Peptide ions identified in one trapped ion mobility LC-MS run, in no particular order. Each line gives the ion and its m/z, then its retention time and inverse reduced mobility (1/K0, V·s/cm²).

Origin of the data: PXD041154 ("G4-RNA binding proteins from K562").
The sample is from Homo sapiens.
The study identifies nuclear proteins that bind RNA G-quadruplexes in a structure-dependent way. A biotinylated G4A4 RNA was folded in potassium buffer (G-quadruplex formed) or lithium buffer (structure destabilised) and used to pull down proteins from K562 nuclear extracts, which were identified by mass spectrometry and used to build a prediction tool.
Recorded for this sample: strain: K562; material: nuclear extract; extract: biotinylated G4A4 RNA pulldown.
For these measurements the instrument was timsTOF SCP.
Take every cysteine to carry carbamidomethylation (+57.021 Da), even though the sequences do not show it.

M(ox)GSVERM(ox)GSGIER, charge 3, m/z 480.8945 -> 1/K0 0.735, RT 8.7 min
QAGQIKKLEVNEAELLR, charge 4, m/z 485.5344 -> 1/K0 0.842, RT 23.0 min
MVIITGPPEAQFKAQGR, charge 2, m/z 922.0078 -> 1/K0 1.116, RT 24.8 min
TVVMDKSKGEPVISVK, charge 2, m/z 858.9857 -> 1/K0 1.077, RT 16.5 min
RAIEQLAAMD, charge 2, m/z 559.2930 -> 1/K0 0.866, RT 21.8 min
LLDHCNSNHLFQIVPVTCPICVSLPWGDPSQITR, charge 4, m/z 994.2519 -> 1/K0 0.952, RT 41.9 min
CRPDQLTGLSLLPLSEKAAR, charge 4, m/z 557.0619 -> 1/K0 0.883, RT 30.0 min
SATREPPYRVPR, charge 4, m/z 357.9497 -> 1/K0 0.690, RT 11.7 min
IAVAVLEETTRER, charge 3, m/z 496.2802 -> 1/K0 0.821, RT 22.6 min
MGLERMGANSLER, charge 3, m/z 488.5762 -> 1/K0 0.740, RT 19.3 min
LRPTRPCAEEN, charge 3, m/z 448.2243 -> 1/K0 0.694, RT 8.6 min
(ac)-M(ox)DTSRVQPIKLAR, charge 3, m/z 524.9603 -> 1/K0 0.813, RT 17.8 min
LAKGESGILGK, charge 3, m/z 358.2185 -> 1/K0 0.710, RT 13.1 min
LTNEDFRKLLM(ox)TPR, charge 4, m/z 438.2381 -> 1/K0 0.761, RT 27.4 min
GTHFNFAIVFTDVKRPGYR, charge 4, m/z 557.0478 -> 1/K0 0.799, RT 30.0 min
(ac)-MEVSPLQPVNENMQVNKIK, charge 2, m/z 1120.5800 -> 1/K0 1.204, RT 30.9 min